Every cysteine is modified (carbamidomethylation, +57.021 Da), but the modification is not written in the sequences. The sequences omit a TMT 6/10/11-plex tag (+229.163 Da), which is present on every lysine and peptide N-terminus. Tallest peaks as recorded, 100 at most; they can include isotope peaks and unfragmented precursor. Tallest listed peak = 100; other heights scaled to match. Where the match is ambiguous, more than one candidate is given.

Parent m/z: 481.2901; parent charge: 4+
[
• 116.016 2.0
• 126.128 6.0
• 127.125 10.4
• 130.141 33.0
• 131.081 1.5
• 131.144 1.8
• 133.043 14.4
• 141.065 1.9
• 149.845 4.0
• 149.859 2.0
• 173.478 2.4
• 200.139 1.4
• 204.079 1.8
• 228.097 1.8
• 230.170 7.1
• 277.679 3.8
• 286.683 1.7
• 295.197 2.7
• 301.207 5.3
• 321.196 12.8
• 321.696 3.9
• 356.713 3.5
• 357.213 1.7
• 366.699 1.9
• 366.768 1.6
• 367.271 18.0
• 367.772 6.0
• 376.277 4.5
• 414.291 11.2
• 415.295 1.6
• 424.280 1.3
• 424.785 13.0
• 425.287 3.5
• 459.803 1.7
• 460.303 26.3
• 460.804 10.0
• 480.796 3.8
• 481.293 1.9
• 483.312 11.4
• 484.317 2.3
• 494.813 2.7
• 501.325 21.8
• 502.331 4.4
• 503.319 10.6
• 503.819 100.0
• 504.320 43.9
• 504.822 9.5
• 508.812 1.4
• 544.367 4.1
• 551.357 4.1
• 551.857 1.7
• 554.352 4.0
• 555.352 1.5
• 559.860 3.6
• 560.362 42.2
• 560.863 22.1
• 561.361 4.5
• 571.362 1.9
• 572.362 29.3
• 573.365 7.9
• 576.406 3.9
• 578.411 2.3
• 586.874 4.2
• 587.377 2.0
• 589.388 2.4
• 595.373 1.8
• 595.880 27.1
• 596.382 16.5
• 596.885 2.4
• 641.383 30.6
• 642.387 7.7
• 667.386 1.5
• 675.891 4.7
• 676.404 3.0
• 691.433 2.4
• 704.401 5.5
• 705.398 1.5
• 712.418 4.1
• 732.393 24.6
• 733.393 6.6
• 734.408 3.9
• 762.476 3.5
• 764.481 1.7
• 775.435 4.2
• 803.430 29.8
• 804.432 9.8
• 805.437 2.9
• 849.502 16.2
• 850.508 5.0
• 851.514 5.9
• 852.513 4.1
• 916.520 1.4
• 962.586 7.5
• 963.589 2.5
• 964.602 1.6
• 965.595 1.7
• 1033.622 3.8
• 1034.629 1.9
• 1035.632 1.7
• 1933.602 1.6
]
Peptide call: AISACALSADKK (almost certain)
Formula: C75[13C]12H151N18[15N]3O24S; Monoisotopic mass: 1921.1275 Da; Residues the ladder does not order: none
Labelled peaks:
- y5++, 503.819
- y5++ isotope, 504.320
- y6++, 560.362
- reporter, 130.141
- precursor+++, 641.383
- b6, 803.430
- b4, 572.362
- y7++, 595.880
- y4++, 460.303
- b5, 732.393
- y6++ isotope, 560.863
- b3, 501.325
- y2++, 367.271
- y7++ isotope, 596.382
- imm(C(cam)), 133.043
- y3++, 424.785
- b3-H2O, 483.312
- b2, 414.291
- reporter, 127.125
- y4++ isotope, 460.804
- b6 isotope, 804.432
- y5++ 2nd isotope, 504.822
- b4 isotope, 573.365
- intact tag, 230.170
- b5 isotope, 733.393
- y2++ isotope, 367.772
- reporter, 126.128
- a5, 704.401
- b1, 301.207
- y8++, 675.891
- y1, 376.277
- y6++ 2nd isotope, 561.361
- b3 isotope, 502.331
- y7-H2O++, 586.874
- a6, 775.435
- y6-H2O++, 551.357
- a4, 544.367
- b4-H2O, 554.352
- y3++ isotope, 425.287
- b6 2nd isotope, 805.437
- y5-H2O++, 494.813
- y7++ 2nd isotope, 596.885
- b3-H2O isotope, 484.317
- y7-H2O++ isotope, 587.377
- precursor++++, 481.293
- reporter, 131.144
- y6-H2O++ isotope, 551.857
- b2 isotope, 415.295
- a5 isotope, 705.398
- y8-NH3++, 667.386
- b4-H2O isotope, 555.352
- b7, 916.520

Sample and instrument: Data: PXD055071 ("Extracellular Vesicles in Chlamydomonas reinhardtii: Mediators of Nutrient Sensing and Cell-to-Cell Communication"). In terms of species, the sample is from Chlamydomonas reinhardtii. Conditions of this sample: material: extracellular vesicles from culture medium. Digestion of the proteins employed trypsin. The fragmentation method was HCD, and the measurements were made on Orbitrap Fusion.